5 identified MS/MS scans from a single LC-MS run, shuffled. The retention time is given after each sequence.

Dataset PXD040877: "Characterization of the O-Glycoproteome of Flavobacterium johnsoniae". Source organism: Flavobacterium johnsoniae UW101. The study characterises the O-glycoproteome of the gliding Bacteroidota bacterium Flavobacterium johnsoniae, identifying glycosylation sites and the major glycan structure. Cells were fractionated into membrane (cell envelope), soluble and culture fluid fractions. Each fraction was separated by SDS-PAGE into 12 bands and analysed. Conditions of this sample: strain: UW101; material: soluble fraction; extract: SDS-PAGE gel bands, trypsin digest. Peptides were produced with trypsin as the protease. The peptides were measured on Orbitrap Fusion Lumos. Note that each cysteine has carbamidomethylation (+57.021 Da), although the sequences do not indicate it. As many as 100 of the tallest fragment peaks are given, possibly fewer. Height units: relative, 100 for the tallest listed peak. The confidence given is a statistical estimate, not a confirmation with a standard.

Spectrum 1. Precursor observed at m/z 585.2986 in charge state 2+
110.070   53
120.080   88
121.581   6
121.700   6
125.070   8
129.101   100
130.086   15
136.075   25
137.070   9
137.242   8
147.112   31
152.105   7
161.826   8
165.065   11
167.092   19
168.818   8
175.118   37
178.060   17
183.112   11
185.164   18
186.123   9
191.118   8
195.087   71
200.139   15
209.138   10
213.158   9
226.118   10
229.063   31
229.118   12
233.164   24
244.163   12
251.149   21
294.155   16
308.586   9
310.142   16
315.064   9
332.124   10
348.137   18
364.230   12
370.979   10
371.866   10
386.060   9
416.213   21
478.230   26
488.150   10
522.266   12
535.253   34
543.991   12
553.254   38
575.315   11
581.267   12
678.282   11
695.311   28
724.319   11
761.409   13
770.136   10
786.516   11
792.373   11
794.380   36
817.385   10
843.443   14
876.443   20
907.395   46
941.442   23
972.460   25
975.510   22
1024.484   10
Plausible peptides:
1. GHVDLLGPAM[+31.9898]K (0.90)
Labelled peaks: 110.07 is H immonium; 129.10 is y1-H2O; 130.09 is y1-NH3; 147.11 is y1; 167.09 is a2; 195.09 is b2; 226.12 is GPA internal; 294.16 is b3; 310.14 is y2; 332.12 is PAM[+31.9898] internal; 478.23 is y4; 522.27 is b5; 535.25 is y5; 761.41 is y7; 876.44 is y8; 975.51 is y9
Retention time: 25.8 min

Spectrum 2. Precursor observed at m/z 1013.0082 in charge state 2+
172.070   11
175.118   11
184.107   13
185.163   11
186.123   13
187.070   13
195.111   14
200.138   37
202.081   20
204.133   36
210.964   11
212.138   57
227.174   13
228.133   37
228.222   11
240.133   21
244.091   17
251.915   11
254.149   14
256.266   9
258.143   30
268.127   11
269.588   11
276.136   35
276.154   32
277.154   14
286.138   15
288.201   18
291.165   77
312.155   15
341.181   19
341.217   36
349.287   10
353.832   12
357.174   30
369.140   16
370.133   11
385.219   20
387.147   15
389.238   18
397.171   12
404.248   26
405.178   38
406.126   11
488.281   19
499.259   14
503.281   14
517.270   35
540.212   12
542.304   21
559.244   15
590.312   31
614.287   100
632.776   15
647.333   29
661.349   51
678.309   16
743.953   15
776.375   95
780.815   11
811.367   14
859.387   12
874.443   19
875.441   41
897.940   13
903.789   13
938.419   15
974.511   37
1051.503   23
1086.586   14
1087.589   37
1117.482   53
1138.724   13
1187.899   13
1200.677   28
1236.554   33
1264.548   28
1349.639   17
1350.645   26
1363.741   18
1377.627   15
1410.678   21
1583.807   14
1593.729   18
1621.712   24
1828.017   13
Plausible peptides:
1. M[+15.9949]KEEQYLLVVN[+0.9840]ASNIEK (0.99)
Labelled peaks: 212.14 is b2-CH4SO; 258.14 is y2-H2O; 276.14 is b2; 276.15 is y2; 286.14 is VN[+0.9840]A internal; 341.18 is b3-CH4SO; 357.17 is NIE internal; 369.14 is EEQ-H2O internal; 387.15 is EEQ internal; 389.24 is y3; 405.18 is b3; 503.28 is y4; 590.31 is y5; 661.35 is y6; 776.38 is y7; 875.44 is y8; 938.42 is b7; 974.51 is y9; 1051.50 is b8; 1087.59 is y10; 1200.68 is y11; 1363.74 is y12
Retention time: 33.9 min

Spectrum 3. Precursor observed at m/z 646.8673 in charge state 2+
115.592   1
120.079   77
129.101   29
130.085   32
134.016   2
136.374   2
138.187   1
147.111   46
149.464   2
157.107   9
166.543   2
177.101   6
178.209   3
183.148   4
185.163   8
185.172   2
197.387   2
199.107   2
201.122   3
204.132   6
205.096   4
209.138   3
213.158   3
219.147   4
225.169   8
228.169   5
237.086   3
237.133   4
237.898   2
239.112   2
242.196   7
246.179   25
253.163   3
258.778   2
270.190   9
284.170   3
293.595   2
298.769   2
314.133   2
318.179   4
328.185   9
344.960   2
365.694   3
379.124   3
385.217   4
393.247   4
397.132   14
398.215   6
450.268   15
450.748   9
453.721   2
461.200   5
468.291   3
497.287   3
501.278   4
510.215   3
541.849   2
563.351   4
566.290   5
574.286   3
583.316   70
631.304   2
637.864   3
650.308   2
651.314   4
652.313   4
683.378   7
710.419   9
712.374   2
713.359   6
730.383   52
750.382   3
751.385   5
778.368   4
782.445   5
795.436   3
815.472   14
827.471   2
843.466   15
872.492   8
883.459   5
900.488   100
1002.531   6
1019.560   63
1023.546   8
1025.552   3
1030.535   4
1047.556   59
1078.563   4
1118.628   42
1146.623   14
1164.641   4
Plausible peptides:
1. RIPTDFIGFVK (0.99)
Labelled peaks: 120.08 is F immonium; 129.10 is y1-H2O; 130.09 is y1-NH3; 147.11 is y1; 177.10 is GF-CO internal; 199.11 is PT internal; 205.10 is GF internal; 228.17 is y2-H2O; 242.20 is a2; 246.18 is y2; 253.16 is b2-NH3; 270.19 is b2; 314.13 is PTD internal; 318.18 is FIG internal; 365.69 is b6^2; 393.25 is y3; 450.27 is y4; 450.75 is b8^2; 461.20 is PTDF internal; 468.29 is b4; 563.35 is y5; 566.29 is b5-NH3; 574.29 is PTDFI internal; 583.32 is b5; 631.30 is PTDFIG internal; 637.86 is parent-H2O^2; 710.42 is y6; 712.37 is b6-H2O; 713.36 is b6-NH3; 730.38 is b6; 815.47 is a7; 843.47 is b7; 872.49 is a8; 883.46 is b8-NH3; 900.49 is b8; 1019.56 is a9; 1023.55 is y9; 1030.54 is b9-NH3; 1047.56 is b9; 1118.63 is a10; 1146.62 is b10
Retention time: 35.4 min

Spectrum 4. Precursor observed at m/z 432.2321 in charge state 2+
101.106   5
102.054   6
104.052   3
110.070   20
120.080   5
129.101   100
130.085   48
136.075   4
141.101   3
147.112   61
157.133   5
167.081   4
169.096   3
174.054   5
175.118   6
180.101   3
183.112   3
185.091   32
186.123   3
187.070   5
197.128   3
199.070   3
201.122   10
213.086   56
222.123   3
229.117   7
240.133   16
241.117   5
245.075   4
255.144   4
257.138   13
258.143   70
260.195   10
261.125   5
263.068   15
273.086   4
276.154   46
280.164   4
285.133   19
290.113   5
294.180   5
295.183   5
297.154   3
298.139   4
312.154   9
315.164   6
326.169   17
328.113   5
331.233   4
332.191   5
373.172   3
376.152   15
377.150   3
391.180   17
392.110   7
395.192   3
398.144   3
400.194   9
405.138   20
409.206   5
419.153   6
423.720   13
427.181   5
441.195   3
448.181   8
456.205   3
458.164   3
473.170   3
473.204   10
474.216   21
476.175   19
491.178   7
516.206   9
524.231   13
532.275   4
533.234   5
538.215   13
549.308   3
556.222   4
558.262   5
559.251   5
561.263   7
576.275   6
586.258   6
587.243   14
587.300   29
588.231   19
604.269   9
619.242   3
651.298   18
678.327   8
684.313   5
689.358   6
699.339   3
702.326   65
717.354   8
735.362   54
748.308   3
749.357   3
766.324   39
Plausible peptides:
1. KGEW[+31.9898]ALK (0.90)
Labelled peaks: 101.11 is a1; 102.05 is E immonium; 129.10 is y1-H2O; 130.09 is y1-NH3; 147.11 is y1; 169.10 is b2-NH3; 186.12 is b2; 260.20 is y2; 297.15 is b3-H2O; 298.14 is b3-NH3; 315.16 is b3; 331.23 is y3; 405.14 is GEW[+31.9898] internal; 419.15 is EW[+31.9898]A internal; 423.72 is parent-NH3^2; 476.18 is GEW[+31.9898]A internal; 516.21 is b4-NH3; 532.28 is y4-NH3; 533.23 is b4; 576.28 is a5; 586.26 is b5-H2O; 587.24 is b5-NH3; 604.27 is b5; 689.36 is a6; 699.34 is b6-H2O; 717.35 is b6; 735.36 is y6
Retention time: 21.8 min

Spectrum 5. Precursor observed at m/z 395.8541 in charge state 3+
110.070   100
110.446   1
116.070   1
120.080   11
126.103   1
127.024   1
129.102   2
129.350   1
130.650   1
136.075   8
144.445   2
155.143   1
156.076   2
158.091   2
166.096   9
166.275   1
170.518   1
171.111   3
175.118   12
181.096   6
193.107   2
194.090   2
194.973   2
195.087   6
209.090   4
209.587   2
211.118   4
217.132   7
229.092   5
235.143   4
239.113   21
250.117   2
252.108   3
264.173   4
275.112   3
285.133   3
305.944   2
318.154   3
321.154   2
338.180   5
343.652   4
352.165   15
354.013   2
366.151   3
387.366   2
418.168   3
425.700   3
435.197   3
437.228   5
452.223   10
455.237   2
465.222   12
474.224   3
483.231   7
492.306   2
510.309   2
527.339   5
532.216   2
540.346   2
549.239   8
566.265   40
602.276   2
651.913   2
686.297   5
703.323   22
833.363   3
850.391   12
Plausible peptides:
1. HTPFHNNYR (0.99)
Labelled peaks: 110.07 is H immonium; 120.08 is F immonium; 136.08 is Y immonium; 158.09 is y1-NH3; 175.12 is y1; 211.12 is a2; 229.09 is NN internal; 239.11 is b2; 252.11 is HN internal; 285.13 is FH internal; 318.15 is b3-H2O; 321.15 is y2-NH3; 338.18 is y2; 343.65 is y5-NH3^2; 352.17 is y5^2; 366.15 is HNN internal; 425.70 is y6^2; 435.20 is y3-NH3; 452.22 is y3; 455.24 is a4; 465.22 is b4-H2O; 474.22 is y7^2; 483.23 is b4; 549.24 is y4-NH3; 566.27 is y4; 602.28 is b5-H2O; 686.30 is y5-NH3; 703.32 is y5; 833.36 is y6-NH3; 850.39 is y6
Retention time: 18.6 min